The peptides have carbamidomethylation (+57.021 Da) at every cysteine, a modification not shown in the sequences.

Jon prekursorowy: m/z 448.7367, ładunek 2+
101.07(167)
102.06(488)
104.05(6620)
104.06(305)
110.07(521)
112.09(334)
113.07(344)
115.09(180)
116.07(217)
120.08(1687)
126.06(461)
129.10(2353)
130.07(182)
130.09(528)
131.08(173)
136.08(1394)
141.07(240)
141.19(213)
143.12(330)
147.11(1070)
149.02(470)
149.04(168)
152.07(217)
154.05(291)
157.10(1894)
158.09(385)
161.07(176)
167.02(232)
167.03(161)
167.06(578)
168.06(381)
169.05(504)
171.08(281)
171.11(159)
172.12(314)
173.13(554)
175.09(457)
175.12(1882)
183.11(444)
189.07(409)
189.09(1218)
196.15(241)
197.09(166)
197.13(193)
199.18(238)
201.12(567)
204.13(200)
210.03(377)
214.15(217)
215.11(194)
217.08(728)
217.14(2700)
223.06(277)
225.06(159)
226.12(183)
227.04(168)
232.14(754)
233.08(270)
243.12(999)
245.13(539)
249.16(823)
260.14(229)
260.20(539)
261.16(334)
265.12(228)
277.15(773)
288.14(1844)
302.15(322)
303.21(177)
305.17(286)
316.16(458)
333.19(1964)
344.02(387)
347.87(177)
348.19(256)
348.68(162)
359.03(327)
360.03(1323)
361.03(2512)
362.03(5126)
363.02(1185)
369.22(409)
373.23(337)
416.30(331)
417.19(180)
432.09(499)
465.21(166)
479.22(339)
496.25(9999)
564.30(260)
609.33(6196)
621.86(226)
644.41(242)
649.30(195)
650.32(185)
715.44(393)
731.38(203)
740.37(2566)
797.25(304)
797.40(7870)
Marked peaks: 175.12 (y1 +R), 232.14 (y2 +G), 333.19 (y3 +T), 496.25 (y4 +Y), 609.33 (y5 +I), 305.17 (y5^2), 740.37 (y6 +M), 797.40 (y7 +G), 157.10 (b2 +VG), 288.14 (b3 +M), 158.09 (y1-17), 215.11 (y2-17), 316.16 (y3-17), 479.22 (y4-17), 129.10 (a2), 260.14 (a3), 161.07 (internal-GM-28), 189.07 (internal-GM), 217.14 (internal-MI-28), 245.13 (internal-MI), 249.16 (internal-IY-28), 265.12 (internal-YT), 277.15 (internal-IY), 302.15 (internal-GMI), 104.05 (immonium M), 112.09 (immonium R-17), 136.08 (immonium Y)
Peptide call: VGMIYTGR (almost certain)
Mods: none
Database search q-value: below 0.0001

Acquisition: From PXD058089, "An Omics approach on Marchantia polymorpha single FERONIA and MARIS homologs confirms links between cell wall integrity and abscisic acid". The sample comes from Marchantia polymorpha. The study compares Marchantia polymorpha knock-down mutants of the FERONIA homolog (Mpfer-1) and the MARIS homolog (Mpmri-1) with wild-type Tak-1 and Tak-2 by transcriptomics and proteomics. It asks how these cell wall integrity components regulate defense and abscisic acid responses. The sample: run type: fraction series; material: thallus with rhizoids; pooled conditions: Tak-1, Tak-2, Mpfer-1, Mpmri-1; extract: strong cation exchange fractionation; fraction: SCX fraction 8. Digestion protease: trypsin. Precursors were fragmented using HCD; instrument: Q Exactive Plus.